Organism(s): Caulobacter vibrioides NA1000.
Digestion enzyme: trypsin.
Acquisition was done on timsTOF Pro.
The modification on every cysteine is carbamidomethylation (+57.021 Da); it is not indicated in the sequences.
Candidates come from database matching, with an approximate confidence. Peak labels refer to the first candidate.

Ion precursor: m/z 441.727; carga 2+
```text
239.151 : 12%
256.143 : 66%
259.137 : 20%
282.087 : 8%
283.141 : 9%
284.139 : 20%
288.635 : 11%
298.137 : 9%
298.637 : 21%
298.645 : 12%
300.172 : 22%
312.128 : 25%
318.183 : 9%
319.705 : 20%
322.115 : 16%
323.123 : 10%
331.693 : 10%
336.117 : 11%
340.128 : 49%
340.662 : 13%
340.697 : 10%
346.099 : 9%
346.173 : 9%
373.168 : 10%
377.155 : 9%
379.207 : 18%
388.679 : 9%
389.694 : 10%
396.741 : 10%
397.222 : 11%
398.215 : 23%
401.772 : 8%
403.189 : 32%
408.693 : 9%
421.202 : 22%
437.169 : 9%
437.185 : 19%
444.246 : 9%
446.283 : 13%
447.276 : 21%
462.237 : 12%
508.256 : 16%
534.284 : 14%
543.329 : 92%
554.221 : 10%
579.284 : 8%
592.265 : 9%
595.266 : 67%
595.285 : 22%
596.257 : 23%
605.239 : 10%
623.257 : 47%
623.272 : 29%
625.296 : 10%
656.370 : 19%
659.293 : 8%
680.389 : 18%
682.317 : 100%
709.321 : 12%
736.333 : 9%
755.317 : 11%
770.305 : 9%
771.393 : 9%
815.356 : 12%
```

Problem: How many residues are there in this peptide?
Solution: 7 residues long.

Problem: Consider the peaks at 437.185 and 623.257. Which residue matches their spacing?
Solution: It works out to 186.072, which fits tryptophan (W) (residue mass 186.079).

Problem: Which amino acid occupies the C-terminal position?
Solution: Lysine (K).

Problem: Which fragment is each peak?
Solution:
b5^2	312.128
b3-18	322.115
b3	340.128
y5^2	340.697
y6-17^2	389.694
int(PWI)	397.222
y6^2	398.215
int(HPW)	421.202
b4	437.185
y3	446.283
int(HPWI)	534.284
y4	543.329
a5	595.266
b5-18	605.239
b5	623.257
y5	680.389
b6	736.333

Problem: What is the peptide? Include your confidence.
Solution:
* SDHPWIK, confident, 99%

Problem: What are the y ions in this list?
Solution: y3, y4, y5 and y6.

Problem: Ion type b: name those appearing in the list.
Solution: b3, b4, b5 and b6.

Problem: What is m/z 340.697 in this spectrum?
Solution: Peak m/z 340.697 -> y5^2: the last 5 residues (HPWIK), charge 2+.

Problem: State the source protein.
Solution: ABC transporter ATP-binding protein (CCNA_02404, A0A0H3C8Z9), residues 248 to 254.